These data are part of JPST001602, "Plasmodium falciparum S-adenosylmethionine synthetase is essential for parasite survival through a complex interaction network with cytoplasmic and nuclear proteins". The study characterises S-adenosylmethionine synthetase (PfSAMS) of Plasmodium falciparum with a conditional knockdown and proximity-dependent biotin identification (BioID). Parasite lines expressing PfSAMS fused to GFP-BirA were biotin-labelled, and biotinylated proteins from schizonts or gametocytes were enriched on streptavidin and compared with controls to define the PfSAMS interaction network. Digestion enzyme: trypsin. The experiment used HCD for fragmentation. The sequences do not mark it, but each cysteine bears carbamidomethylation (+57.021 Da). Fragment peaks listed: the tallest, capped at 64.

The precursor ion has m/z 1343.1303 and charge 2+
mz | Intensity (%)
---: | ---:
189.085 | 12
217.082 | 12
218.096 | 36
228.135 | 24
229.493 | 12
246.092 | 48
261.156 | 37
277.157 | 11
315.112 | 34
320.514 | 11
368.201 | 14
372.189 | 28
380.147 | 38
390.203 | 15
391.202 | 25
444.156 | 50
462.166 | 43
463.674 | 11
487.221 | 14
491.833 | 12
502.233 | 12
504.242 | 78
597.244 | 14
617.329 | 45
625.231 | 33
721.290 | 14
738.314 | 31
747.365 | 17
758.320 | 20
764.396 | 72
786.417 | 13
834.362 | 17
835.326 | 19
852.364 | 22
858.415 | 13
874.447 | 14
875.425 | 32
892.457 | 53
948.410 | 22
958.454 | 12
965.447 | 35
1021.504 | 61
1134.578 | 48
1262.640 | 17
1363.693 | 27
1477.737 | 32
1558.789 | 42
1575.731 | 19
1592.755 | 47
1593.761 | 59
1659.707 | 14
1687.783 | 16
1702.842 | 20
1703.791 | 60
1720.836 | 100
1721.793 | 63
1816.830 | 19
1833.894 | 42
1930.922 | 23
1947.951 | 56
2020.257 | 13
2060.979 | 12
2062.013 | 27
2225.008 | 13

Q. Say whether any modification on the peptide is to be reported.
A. No, none.

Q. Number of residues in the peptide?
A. Residues: 22.

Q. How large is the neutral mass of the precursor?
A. (m/z − 1.00728) × 2 = 2684.246 Da.

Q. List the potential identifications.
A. NMSEYLNIQDNTQLEQFLNENK 99%

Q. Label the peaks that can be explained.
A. 217.08 is int SE, 218.10 is a2+, 228.14 is int LN, 246.09 is b2+, 261.16 is y2+, 277.16 is int YL, 315.11 is b3-H2O+, 372.19 is y3-H2O+, 380.15 is int SEY, 390.20 is y3+, 391.20 is int YLN, 444.16 is b4-H2O+, 462.17 is b4+, 487.22 is y4-NH3+, 504.24 is y4+, 617.33 is y5+, 625.23 is b5+, 721.29 is b6-NH3+, 738.31 is b6+, 747.37 is y6-NH3+, 764.40 is y6+, 835.33 is b7-NH3+, 852.36 is b7+, 874.45 is y7-H2O+, 875.43 is y7-NH3+, 892.46 is y7+, 948.41 is b8-NH3+, 965.45 is b8+, 1021.50 is y8+, 1134.58 is y9+, 1262.64 is y10+, 1363.69 is y11+, 1477.74 is y12+, 1575.73 is y13-NH3+, 1592.76 is y13+, 1593.76 is y13+ M+1, 1703.79 is y14-NH3+, 1720.84 is y14+, 1833.89 is y15+, 1930.92 is y16-NH3+, 1947.95 is y16+